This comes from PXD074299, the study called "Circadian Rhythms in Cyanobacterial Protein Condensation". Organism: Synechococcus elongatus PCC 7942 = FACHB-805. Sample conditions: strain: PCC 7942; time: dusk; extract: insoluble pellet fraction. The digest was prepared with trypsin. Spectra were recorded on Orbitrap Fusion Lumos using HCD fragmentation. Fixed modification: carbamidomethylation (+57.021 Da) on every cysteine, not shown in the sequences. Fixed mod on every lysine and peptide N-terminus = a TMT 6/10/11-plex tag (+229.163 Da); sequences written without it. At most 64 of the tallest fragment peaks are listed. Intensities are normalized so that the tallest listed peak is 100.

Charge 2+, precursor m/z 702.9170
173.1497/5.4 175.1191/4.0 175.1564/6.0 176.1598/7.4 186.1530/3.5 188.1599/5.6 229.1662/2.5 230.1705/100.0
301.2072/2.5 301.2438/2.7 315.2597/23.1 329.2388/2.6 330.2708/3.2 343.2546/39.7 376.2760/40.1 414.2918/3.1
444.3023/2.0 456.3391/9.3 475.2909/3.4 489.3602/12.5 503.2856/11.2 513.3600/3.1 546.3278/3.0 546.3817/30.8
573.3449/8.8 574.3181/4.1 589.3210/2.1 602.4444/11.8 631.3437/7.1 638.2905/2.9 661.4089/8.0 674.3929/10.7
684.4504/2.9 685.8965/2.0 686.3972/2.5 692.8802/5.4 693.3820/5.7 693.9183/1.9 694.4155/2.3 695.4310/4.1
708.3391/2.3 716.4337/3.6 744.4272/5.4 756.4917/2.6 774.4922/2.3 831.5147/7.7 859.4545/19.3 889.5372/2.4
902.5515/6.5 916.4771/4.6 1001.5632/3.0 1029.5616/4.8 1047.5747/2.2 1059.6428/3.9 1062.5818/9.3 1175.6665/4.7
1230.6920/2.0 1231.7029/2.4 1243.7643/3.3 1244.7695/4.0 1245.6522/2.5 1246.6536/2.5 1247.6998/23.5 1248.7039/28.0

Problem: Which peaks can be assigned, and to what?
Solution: intact tag = 230.1705; a1 = 315.2597; b1 = 343.2546; y1 = 376.2760; a2 = 475.2909; y2 = 489.3602; b2 = 503.2856; a3 = 546.3278; y3 = 546.3817; b3 = 574.3181; b4 = 631.3437; y4 = 661.4089; p-H2O++ = 693.9183; p-H2O++ 13C = 694.4155; a5 = 716.4337; b5 = 744.4272; y5 = 774.4922; y6 = 831.5147; b6 = 859.4545; y7 = 902.5515; b7 = 916.4771; a8 = 1001.5632; b8 = 1029.5616; y8 = 1062.5818

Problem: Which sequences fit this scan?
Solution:
- LCAGIDGIK: 99%

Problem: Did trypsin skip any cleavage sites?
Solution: Missed cleavages: none.

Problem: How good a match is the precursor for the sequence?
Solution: m/z calculated: 702.9179. Resulting error: -1.3 ppm.

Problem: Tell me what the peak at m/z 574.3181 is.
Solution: The peak at m/z 574.3181 belongs to b3, i.e. the first 3 residues (LCA), charge 1+.